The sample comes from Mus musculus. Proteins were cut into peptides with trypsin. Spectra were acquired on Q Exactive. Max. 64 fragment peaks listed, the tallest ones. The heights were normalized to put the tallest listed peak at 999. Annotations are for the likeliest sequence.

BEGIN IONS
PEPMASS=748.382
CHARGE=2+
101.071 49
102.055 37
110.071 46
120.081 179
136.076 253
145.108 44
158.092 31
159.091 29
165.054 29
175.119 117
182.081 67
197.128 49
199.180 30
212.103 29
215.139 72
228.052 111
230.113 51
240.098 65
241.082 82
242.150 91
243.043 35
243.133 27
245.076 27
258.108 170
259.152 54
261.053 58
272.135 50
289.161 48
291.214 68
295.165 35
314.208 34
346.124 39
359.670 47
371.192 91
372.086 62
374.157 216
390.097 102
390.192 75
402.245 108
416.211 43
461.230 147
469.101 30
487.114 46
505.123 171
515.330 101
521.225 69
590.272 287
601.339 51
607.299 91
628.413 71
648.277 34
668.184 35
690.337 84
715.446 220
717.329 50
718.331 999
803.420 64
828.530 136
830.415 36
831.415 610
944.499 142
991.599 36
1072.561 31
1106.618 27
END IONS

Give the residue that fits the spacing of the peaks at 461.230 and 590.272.
The gap is 129.042, which matches glutamate (E), residue mass 129.043.

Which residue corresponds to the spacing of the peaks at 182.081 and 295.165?
The interval measures 113.084 and matches leucine or isoleucine (L/I), residue mass 113.084.

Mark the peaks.
m/z 182.081: y1
m/z 295.165: y2
m/z 259.152: b1
m/z 390.192: b2
m/z 461.230: b3
m/z 590.272: b4
m/z 718.331: b5
m/z 831.415: b6
m/z 944.499: b7
m/z 1072.561: b8
m/z 690.337: a5
m/z 803.420: a6
m/z 215.139: int. EI-CO
m/z 230.113: int. EQ-CO
m/z 240.098: int. EQ-H2O
m/z 242.150: int. QI
m/z 243.133: int. EI
m/z 258.108: int. EQ
m/z 371.192: int. EQI
m/z 101.071: Q immonium
m/z 102.055: E immonium
m/z 136.076: Y immonium
m/z 145.108: tag ion

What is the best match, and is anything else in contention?
- [iTRAQ4plex]-NMAEQIIQEIY - almost certain